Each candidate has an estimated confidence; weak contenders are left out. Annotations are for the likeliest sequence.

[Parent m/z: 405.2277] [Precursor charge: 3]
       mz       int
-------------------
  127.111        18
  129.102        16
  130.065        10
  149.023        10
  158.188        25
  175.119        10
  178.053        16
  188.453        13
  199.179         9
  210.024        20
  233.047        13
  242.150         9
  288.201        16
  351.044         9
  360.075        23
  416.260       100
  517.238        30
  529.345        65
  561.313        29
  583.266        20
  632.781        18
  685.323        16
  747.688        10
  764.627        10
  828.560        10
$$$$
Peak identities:
m/z 175.119: y_1 +R
m/z 288.201: y_2 +I
m/z 416.260: y_3 +Q
m/z 529.345: y_4 +L
m/z 517.238: b_4
m/z 685.323: b_6 +PA
m/z 242.150: int. LQ
First choice: DKWSPALQIR
Match probability: 0.99
Modified residues: none | Elemental formula: C55H88N16O15 | Theoretical neutral mass: 1212.6615 Da | Precursor error: -0.2 ppm | Bonds covered: 5 of 9 | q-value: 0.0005 | Precursor neutral mass: 1212.661 Da | Order not shown by the fragments: D1-S4, P5-A6

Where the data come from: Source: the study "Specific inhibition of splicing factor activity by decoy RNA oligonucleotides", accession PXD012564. The sample under study is from Homo sapiens. Sample details: strain: HEK293; material: nuclear extract; extract: biotinylated RNA oligonucleotide pull-down. The proteins underwent trypsin digestion. Instrument of acquisition: Q Exactive. Fragment m/z values are singly charged equivalents where a charge could be assigned, and as recorded otherwise.